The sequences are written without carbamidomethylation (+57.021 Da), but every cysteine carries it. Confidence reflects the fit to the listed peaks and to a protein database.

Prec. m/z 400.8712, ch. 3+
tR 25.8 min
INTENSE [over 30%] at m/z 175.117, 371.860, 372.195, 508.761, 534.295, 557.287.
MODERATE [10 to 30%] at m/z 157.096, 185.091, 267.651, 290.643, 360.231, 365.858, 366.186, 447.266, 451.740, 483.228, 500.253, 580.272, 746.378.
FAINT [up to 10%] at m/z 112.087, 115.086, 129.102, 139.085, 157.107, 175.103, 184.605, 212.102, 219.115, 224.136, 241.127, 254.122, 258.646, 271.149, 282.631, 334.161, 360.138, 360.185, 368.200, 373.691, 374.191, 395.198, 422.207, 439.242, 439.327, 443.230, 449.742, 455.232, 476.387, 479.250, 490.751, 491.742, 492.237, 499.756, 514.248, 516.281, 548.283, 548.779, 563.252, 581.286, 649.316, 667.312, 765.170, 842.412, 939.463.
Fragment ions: 175.117: y1 +R, 360.231: y3 +GK, 447.266: y4 +S, 224.136: y4^2+, 534.295: y5 +S, 267.651: y5^2+, 649.316: y6 +D, 746.378: y7 +P, 373.691: y7^2+, 451.740: y8^2+ +R, 508.761: y9^2+ +N, 557.287: y10^2+ +P, 371.860: y10^3+, 185.091: b2 +SP, 455.232: b4 +NR, 667.312: b6 +PD, 334.161: b6^2+, 157.107: y1-H2O, 516.281: y5-H2O, 258.646: y5-H2O^2+, 443.230: y8-NH3^2+, 499.756: y9-H2O^2+, 500.253: y9-NH3^2+, 548.283: y10-H2O^2+, 548.779: y10-NH3^2+, 219.115: b4-H2O^2+, 157.096: a2, 395.198: prec-NH3^3+, 212.102: internal PN, 271.149: internal NR, 360.185: internal SSGK, 368.200: internal PNR, 483.228: internal NRPD, 112.087: R-NH3 immonium, 372.195: y10^3+ isotope
Best candidate: SPNRPDSSGKR
Assignment confidence: 0.99
Could also be: none in contention
Precursor mass error: -7.4 ppm
Matched intensity: 79%
Bond coverage: 9 of 10
From protein: Protein FAM219B (FAM219B, Q5XKK7)
Position in protein: 91-101
Species: Homo sapiens

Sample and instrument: The analysed material came from Homo sapiens. Precursors were fragmented using HCD.